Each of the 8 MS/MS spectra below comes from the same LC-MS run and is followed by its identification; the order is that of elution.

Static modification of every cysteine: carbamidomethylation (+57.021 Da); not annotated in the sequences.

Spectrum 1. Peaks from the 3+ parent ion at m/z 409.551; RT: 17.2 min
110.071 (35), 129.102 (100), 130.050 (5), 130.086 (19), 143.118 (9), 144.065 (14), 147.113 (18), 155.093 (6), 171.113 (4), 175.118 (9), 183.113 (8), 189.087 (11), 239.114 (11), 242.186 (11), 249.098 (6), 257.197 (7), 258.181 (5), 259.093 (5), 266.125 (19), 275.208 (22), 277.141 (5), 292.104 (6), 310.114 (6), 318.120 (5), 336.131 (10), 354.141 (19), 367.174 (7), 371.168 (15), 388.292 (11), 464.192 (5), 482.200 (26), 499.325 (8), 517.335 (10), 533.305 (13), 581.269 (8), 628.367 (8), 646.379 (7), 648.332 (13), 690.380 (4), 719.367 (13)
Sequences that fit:
* DTHQVEELKK [99%]
PTMs: none; Protein's organism: Mus musculus; Stretches of unproven order: D1-H3
Annotated peaks:
| m/z | ion |
|---|---|
| 110.071 | imm. H |
| 129.102 | y1-H2O |
| 130.086 | y1-NH3 |
| 147.113 | y1 |
| 189.087 | a2 |
| 239.114 | internal-TH |
| 242.186 | internal-LK |
| 257.197 | y2-H2O |
| 258.181 | y2-NH3 |
| 259.093 | internal-EE |
| 266.125 | internal-HQ |
| 275.208 | y2 |
| 336.131 | b3-H2O |
| 354.141 | b3 |
| 367.174 | internal-THQ |
| 388.292 | y3 |
| 464.192 | b4-H2O |
| 482.200 | b4 |
| 499.325 | y4-H2O |
| 517.335 | y4 |
| 581.269 | b5 |
| 628.367 | y5-H2O |
| 646.379 | y5 |

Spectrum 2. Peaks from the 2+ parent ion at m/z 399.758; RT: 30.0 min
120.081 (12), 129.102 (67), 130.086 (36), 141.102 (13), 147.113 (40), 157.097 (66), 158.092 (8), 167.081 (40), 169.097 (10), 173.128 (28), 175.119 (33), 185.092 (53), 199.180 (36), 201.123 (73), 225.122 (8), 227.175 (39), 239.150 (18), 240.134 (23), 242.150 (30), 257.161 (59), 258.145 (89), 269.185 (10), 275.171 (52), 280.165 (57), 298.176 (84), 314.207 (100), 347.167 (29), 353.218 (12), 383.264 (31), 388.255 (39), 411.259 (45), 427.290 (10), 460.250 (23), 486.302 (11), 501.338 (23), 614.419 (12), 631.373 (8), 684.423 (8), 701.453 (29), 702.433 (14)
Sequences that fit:
* PSLLIQK [90%]
PTMs: none; Stretches of unproven order: none
Annotated peaks:
| m/z | ion |
|---|---|
| 129.102 | y1-H2O |
| 130.086 | y1-NH3 |
| 147.113 | y1 |
| 157.097 | a2 |
| 167.081 | b2-H2O |
| 173.128 | internal-SL-CO |
| 185.092 | b2 |
| 199.180 | internal-LL-CO |
| 201.123 | internal-SL |
| 227.175 | internal-LL |
| 242.150 | internal-IQ |
| 257.161 | y2-H2O |
| 258.145 | y2-NH3 |
| 275.171 | y2 |
| 280.165 | b3-H2O |
| 298.176 | b3 |
| 314.207 | internal-SLL |
| 383.264 | a4 |
| 388.255 | y3 |
| 411.259 | b4 |
| 427.290 | internal-SLLI |
| 501.338 | y4 |
| 614.419 | y5 |
| 684.423 | y6-NH3 |
| 701.453 | y6 |

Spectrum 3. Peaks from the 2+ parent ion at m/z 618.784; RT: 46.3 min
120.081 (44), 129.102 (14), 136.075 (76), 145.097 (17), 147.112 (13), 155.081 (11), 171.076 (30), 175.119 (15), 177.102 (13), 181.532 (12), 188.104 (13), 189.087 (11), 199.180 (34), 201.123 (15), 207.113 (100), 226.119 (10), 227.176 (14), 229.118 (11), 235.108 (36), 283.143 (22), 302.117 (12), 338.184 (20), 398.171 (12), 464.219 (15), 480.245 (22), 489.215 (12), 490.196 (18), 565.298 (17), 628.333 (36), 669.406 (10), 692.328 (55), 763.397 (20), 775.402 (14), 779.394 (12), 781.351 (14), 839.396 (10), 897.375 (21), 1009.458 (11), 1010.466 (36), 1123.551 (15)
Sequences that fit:
* SFYFPM(+15.99)SVDK [90%]
PTMs: oxidation on M6; Protein's organism: Mus musculus; Stretches of unproven order: S1-F2, P5-D9
Annotated peaks:
| m/z | ion |
|---|---|
| 120.081 | imm. F |
| 129.102 | y1-H2O |
| 136.075 | imm. Y |
| 147.112 | y1 |
| 207.113 | a2 |
| 235.108 | b2 |
| 398.171 | b3 |
| 628.333 | y6-CH4SO |
| 692.328 | y6 |
| 775.402 | y7-CH4SO |
| 839.396 | y7 |

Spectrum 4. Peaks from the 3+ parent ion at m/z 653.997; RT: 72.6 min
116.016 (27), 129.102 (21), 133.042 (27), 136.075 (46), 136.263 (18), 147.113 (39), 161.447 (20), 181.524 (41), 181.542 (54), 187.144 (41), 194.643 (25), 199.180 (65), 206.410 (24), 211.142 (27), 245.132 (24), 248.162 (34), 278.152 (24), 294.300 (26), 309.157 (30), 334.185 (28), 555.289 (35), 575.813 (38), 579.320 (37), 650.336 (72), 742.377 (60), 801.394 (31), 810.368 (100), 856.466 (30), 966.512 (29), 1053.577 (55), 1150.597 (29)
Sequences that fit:
* LPMPPNCPPTLYSLMTK [99%]
PTMs: only the fixed ones; Protein's organism: Mus musculus; Stretches of unproven order: L1-P2, M3-N6, P9-L11, S13-M15
Annotated peaks:
| m/z | ion |
|---|---|
| 129.102 | y1-H2O |
| 133.042 | imm. C(cam) |
| 136.075 | imm. Y |
| 147.113 | y1 |
| 211.142 | b2 |
| 245.132 | internal-LM |
| 248.162 | y2 |
| 309.157 | internal-PPN |
| 575.813 | y10 2+ |
| 579.320 | y5 |
| 650.336 | b6 |
| 742.377 | y6 |
| 801.394 | y14-NH3 2+ |
| 810.368 | b7 |
| 1053.577 | y9 |
| 1150.597 | y10 |

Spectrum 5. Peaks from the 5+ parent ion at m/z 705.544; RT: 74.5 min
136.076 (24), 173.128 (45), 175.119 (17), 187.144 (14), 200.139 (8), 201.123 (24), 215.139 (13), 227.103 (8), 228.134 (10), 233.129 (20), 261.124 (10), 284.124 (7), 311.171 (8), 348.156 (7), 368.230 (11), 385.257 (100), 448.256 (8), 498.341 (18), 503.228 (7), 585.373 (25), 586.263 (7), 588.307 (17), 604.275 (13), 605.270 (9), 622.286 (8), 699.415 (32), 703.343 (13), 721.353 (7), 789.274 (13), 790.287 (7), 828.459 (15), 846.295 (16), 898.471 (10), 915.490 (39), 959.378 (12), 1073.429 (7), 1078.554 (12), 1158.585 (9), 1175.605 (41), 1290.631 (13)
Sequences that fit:
* TVSYNGVLGPECGTEDINLTLDPYSENSIPLR [90%]
PTMs: only the fixed ones; Protein's organism: Mus musculus; Stretches of unproven order: T1-V2, S3-G6, L8-L21, P30-L31
Annotated peaks:
| m/z | ion |
|---|---|
| 136.076 | imm. Y |
| 173.128 | a2 |
| 175.119 | y1 |
| 187.144 | internal-LT-CO |
| 200.139 | internal-IN-CO |
| 201.123 | b2 |
| 215.139 | internal-LT |
| 227.103 | internal-PE |
| 228.134 | internal-IN |
| 233.129 | internal-PY-CO |
| 261.124 | internal-PY |
| 284.124 | internal-GPE |
| 348.156 | internal-PYS |
| 368.230 | y3-NH3 |
| 385.257 | y3 |
| 498.341 | y4 |
| 585.373 | y5 |
| 588.307 | y10 2+ |
| 604.275 | b6-H2O |
| 622.286 | b6 |
| 699.415 | y6 |
| 703.343 | b7-H2O |
| 721.353 | b7 |
| 828.459 | y7 |
| 898.471 | y8-NH3 |
| 915.490 | y8 |
| 1078.554 | y9 |
| 1158.585 | y10-NH3 |
| 1175.605 | y10 |
| 1290.631 | y11 |

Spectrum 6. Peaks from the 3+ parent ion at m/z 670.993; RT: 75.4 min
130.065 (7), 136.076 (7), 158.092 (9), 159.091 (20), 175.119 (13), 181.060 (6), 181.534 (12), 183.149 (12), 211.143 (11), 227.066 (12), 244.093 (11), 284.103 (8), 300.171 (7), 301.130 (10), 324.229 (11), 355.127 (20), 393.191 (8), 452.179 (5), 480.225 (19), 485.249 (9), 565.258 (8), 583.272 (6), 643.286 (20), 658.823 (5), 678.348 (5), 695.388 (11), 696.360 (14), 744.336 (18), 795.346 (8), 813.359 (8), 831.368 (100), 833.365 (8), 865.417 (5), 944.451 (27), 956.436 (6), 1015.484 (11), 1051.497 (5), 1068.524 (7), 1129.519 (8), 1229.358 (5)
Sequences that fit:
* EDQPILWNAISTYSSMR [99%]
PTMs: none; Protein's organism: Mus musculus; Stretches of unproven order: E1-I5, S15-M16
Annotated peaks:
| m/z | ion |
|---|---|
| 136.076 | imm. Y |
| 158.092 | y1-NH3 |
| 159.091 | imm. W |
| 175.119 | y1 |
| 183.149 | internal-PI-CO |
| 211.143 | internal-PI |
| 227.066 | b2-H2O |
| 244.093 | internal-DQ |
| 300.171 | internal-LW |
| 301.130 | internal-WN |
| 324.229 | internal-PIL |
| 355.127 | b3-H2O |
| 393.191 | y3 |
| 452.179 | b4-H2O |
| 480.225 | y4 |
| 485.249 | internal-LWNA |
| 583.272 | b5 |
| 643.286 | y5 |
| 678.348 | b6-H2O |
| 695.388 | internal-PILWNA |
| 696.360 | b6 |
| 744.336 | y6 |
| 813.359 | y7-H2O |
| 831.368 | y7 |
| 865.417 | b7-NH3 |
| 944.451 | y8 |
| 1015.484 | y9 |
| 1129.519 | y10 |

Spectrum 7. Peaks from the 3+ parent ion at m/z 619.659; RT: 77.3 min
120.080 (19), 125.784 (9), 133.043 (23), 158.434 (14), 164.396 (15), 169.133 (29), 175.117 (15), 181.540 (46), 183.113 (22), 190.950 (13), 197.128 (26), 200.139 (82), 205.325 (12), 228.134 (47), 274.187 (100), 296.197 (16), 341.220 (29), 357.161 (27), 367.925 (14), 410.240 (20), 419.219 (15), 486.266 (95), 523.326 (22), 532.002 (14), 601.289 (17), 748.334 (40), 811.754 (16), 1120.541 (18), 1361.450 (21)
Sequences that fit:
* NLLSLPVCVLM(+15.99)DPDVR [90%]
PTMs: oxidation on M11; Protein's organism: Mus musculus; Stretches of unproven order: N1-L2, S4-L10, P13-D14
Annotated peaks:
| m/z | ion |
|---|---|
| 133.043 | imm. C(cam) |
| 169.133 | internal-PV-CO |
| 175.117 | y1 |
| 197.128 | internal-PV |
| 200.139 | a2 |
| 228.134 | b2 |
| 274.187 | y2 |
| 341.220 | b3 |
| 357.161 | internal-PVC |
| 410.240 | b4-H2O |
| 486.266 | y4 |
| 523.326 | b5-H2O |
| 601.289 | y5 |
| 748.334 | y6 |

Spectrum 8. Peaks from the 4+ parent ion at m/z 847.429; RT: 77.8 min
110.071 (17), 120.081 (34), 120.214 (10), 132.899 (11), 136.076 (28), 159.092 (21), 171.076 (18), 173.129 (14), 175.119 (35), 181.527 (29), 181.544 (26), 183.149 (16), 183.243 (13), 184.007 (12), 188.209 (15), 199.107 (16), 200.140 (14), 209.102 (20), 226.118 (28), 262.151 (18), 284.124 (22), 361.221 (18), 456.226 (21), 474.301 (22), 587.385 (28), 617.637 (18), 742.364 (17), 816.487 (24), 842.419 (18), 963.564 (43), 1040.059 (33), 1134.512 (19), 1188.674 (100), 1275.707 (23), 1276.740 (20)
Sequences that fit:
* SGSISSTELQQALSQM(+15.99)GYNLSPQFTQLLVSR [90%]
PTMs: oxidation on M16; Protein's organism: Mus musculus; Stretches of unproven order: S1-L20, P22-Q23, T25-Q26
Annotated peaks:
| m/z | ion |
|---|---|
| 120.081 | imm. F |
| 136.076 | imm. Y |
| 175.119 | y1 |
| 226.118 | internal-PQ |
| 262.151 | y2 |
| 361.221 | y3 |
| 474.301 | y4 |
| 587.385 | y5 |
| 816.487 | y7 |
| 963.564 | y8 |
| 1188.674 | y10 |
| 1275.707 | y11 |

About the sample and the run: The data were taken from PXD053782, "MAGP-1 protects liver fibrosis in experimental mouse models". Source species: Mus musculus. The proteins were cleaved with trypsin. MS instrument: LTQ Orbitrap Elite | fragmentation: HCD.